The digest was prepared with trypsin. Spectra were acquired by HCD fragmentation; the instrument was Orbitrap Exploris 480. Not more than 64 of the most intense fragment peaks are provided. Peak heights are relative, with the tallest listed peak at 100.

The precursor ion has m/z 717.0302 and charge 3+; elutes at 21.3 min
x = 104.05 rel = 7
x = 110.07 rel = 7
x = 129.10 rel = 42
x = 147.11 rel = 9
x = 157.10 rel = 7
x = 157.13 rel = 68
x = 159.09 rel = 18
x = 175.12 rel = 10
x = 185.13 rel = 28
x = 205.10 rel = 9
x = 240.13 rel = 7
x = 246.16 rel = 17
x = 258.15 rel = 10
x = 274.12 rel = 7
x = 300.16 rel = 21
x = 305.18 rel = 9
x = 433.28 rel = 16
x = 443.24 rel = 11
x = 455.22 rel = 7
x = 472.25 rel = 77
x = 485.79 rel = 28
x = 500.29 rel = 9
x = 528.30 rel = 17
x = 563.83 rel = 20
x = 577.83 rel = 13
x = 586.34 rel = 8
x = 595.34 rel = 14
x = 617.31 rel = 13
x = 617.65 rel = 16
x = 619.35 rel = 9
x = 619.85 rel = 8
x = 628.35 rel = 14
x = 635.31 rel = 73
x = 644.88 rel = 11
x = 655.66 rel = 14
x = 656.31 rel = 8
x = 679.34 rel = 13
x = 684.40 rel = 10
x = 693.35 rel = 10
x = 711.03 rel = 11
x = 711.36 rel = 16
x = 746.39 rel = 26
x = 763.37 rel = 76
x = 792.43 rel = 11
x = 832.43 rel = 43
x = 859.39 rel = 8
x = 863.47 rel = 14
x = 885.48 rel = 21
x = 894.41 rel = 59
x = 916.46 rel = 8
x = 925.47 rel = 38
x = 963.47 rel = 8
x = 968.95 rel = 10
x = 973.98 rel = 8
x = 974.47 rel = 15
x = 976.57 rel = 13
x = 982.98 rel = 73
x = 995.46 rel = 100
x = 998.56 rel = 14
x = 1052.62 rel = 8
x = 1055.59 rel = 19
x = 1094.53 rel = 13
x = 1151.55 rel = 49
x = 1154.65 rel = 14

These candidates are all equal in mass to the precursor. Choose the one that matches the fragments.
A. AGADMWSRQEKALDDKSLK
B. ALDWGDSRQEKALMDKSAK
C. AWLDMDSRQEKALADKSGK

B (ALDWGDSRQEKALMDKSAK). b and y ions matched in the spectrum: 1 for A, 11 for B and 2 for C.

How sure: firm
Assigned peaks: y1 (147.11) | y3 (305.18) | y4 (433.28) | y6 (679.34) | y7 (792.43) | y8 (863.47) | y15²⁺ (832.43) | y16²⁺ (925.47) | y16³⁺ (617.31) | y17²⁺ (982.98) | y17³⁺ (655.66) | y18³⁺ (693.35) | b2 (185.13) | b3 (300.16) | y1-H2O (129.10) | y16-H2O²⁺ (916.46) | y17-H2O²⁺ (973.98) | y17-NH3²⁺ (974.47) | a2 (157.13) | parent-H2O³⁺ (711.03) | imm M (104.05) | imm W (159.09) | y16³⁺ M+1 (617.65) | parent-H2O³⁺ M+1 (711.36)
Probable second peptide in the scan: NKKELAGSGIGVTMQYPEAR/3 at m/z 717.04, with y1 (175.12) | y2 (246.16) | y4 (472.25) | b4 (500.29) | y5 (635.31) | b6 (684.40) | y6 (763.37) | b9 (885.48) | y7 (894.41) | y8 (995.46) | b10 (998.56) | b11 (1055.59) | y9 (1094.53) | y10 (1151.55) | b12 (1154.65)